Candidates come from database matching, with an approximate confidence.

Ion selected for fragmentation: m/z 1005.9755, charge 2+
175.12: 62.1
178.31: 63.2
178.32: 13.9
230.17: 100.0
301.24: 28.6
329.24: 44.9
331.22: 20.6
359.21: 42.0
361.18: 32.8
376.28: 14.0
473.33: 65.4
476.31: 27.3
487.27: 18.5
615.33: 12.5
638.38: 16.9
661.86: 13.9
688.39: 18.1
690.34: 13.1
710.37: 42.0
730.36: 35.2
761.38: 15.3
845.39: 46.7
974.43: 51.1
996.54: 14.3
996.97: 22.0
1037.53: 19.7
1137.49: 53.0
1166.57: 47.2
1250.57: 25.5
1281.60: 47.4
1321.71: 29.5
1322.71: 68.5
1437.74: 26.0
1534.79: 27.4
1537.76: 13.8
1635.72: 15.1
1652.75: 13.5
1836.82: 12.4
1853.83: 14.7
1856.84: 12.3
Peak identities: 175.12: y1, 361.18: y3, 690.34: y6, 761.38: y7, 1037.53: y9, 1166.57: y10, 1281.60: y11, 1652.75: y14, 359.21: b1, 487.27: b2, 615.33: b3, 730.36: b4, 845.39: b5, 974.43: b6, 1137.49: b7, 1250.57: b8, 1836.82: b14, 1635.72: y14-17, 331.22: a1, 996.97: parent-18^2, 230.17: whole tag
Rank 1: [TMT6plex]-EQQDDEYLASLEADR
Confidence: 0.99
Error: -0.8 ppm
Cleavages seen: 11 of 14
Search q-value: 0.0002
Precursor neutral mass: 2009.936 Da

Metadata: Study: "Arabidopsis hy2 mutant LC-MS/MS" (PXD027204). Sampled organism(s): Arabidopsis thaliana. Cleaved with trypsin. Note that the data were acquired on Orbitrap Fusion Lumos with HCD fragmentation.